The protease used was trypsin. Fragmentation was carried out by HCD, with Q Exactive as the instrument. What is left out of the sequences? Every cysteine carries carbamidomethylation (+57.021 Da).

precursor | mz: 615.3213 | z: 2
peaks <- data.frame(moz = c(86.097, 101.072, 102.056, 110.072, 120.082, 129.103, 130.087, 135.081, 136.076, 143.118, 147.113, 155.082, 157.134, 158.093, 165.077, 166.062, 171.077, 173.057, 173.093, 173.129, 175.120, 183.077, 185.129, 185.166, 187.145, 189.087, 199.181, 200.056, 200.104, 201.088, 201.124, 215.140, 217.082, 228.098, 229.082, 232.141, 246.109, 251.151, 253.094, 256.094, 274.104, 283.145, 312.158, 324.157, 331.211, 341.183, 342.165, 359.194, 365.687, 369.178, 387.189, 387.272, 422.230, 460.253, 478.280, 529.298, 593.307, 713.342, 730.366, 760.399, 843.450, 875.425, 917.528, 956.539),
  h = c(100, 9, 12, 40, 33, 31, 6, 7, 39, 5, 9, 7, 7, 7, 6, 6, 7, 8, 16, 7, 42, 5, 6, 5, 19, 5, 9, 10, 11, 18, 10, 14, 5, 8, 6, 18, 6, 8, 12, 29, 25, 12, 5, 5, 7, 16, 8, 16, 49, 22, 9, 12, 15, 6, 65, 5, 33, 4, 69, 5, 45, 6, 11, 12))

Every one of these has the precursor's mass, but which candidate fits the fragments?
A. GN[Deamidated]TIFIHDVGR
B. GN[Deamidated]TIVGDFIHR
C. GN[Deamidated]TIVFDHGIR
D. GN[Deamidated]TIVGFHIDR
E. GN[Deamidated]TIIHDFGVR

Option E. The counts of b and y ions that match are 10 for A, 8 for B, 8 for C, 8 for D and 13 for E.

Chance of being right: 98%
Labelled peaks:
immonium L/I 86.10
y6 730.37
y4 478.28
y6++ 365.69
y7 843.45
y1 175.12
immonium H 110.07
y5 593.31
immonium F 120.08
b3-H2O 256.09
b3 274.10
b4-H2O 369.18
internal-TI-CO 187.15
a4 359.19
y7++ 422.23
internal-TI 215.14
y8 956.54
internal-HD 253.09
b4 387.19
b2 173.06
internal-IH 251.15
y3 331.21
y1-NH3 158.09
a3 246.11
y9++ 529.30
internal-N[Deamidated]T 217.08
internal-N[Deamidated]T-CO 189.09
y6-NH3 713.34